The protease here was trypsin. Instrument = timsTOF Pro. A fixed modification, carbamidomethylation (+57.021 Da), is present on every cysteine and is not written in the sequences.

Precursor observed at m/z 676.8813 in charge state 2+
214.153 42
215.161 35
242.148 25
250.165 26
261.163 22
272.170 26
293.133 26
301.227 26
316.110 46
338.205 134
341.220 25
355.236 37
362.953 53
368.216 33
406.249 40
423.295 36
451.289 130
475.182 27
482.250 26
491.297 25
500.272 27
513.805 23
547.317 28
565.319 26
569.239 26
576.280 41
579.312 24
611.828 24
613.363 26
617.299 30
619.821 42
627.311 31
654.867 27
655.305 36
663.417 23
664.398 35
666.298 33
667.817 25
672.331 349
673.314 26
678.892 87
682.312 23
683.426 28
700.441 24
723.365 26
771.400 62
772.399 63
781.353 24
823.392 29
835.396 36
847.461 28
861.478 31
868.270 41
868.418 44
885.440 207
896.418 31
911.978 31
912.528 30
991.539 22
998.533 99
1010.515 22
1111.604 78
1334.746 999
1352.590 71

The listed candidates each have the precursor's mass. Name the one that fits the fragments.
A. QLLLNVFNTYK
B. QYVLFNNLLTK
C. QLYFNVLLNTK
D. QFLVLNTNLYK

Pick A, QLLLNVFNTYK.

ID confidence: firm, 99%
Peaks accounted for:
| m/z | ion |
|---|---|
| 214.153 | a2 |
| 242.148 | b2 |
| 338.205 | b3-NH3 |
| 355.236 | b3 |
| 451.289 | b4-NH3 |
| 655.305 | y5-NH3 |
| 663.417 | b6-H2O |
| 664.398 | b6-NH3 |
| 672.331 | y5 |
| 771.400 | y6 |
| 868.418 | y7-NH3 |
| 885.440 | y7 |
| 998.533 | y8 |
| 1111.604 | y9 |